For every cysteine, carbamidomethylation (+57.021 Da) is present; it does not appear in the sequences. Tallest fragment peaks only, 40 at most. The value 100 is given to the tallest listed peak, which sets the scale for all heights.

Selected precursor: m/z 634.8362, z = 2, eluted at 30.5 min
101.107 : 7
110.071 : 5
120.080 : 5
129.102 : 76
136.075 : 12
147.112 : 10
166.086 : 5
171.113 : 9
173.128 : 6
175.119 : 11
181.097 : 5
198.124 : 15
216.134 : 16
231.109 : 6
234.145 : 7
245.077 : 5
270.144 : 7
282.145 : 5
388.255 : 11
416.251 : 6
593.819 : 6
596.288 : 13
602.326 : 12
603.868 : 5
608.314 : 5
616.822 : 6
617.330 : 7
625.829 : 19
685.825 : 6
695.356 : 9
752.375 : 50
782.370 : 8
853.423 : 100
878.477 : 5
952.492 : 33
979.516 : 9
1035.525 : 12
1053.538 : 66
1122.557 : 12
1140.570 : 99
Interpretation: KSTVTGVE[Methyl]MFR 85%
Modified residues: methylation on E8; Formula: C55H93N15O17S; Calculated mass: 1267.6595 Da; Mass error: -1.3 ppm; Matched intensity: 68%; Backbone bonds with an ion: 8 of 10; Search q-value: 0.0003; Organism: Prevotella intermedia
Ion assignments: 101.107 a1; 120.080 Imm-F; 175.119 y1; 198.124 b2-H2O; 216.134 b2; 388.255 a4; 416.251 b4; 596.288 y4; 625.829 prec-H2O++; 695.356 y5; 752.375 y6; 853.423 y7; 952.492 y8; 1035.525 y9-H2O; 1053.538 y9; 1122.557 y10-H2O; 1140.570 y10

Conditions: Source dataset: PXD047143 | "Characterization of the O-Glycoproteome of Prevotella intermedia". The sample under study is from Prevotella intermedia ATCC 25611 = DSM 20706. Digest: trypsin. Spectra were acquired on Orbitrap Fusion Lumos.